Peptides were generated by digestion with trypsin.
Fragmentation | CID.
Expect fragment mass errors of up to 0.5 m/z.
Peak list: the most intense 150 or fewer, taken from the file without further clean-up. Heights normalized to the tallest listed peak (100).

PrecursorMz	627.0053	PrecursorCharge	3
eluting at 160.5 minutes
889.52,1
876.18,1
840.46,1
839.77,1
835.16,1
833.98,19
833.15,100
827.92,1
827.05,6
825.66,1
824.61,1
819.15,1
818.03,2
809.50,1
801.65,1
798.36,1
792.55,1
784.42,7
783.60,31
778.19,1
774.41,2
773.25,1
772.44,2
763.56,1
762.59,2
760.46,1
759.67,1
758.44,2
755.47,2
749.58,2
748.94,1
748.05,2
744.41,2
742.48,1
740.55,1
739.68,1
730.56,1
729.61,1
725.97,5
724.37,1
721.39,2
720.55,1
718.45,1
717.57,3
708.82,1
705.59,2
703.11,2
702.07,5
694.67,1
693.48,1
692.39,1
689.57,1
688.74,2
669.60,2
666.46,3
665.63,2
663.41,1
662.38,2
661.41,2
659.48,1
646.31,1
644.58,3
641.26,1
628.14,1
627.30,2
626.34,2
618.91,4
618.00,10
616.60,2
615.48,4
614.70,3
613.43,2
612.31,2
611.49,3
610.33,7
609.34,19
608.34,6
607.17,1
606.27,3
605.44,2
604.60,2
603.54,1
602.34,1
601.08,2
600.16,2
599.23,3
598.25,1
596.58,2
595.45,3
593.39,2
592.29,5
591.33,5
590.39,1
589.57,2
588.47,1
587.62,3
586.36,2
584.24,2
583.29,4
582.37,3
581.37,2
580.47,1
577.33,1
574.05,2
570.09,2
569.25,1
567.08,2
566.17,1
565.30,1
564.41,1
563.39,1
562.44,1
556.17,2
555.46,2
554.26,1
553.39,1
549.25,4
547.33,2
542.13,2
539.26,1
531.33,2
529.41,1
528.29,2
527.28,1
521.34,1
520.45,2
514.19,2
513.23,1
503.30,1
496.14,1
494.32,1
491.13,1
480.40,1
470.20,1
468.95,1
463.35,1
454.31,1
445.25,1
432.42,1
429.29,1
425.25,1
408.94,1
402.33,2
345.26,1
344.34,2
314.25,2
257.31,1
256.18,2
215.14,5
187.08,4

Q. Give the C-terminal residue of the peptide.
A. The residue is lysine (K).

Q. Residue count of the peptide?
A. The peptide has 16 residues.

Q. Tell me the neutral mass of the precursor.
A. From (m/z − 1.00728) × 3 we get 1877.994 Da.

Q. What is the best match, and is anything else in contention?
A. TLVYDILHDFLFPASK
Match confidence: 99%

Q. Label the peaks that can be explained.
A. 187.08 [a2], 215.14 [b2], 549.25 [y5], 609.34 [b10++], 662.38 [y6], 702.07 [y12++], 783.60 [y13++], 833.15 [y14++]

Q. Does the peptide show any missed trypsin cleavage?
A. No.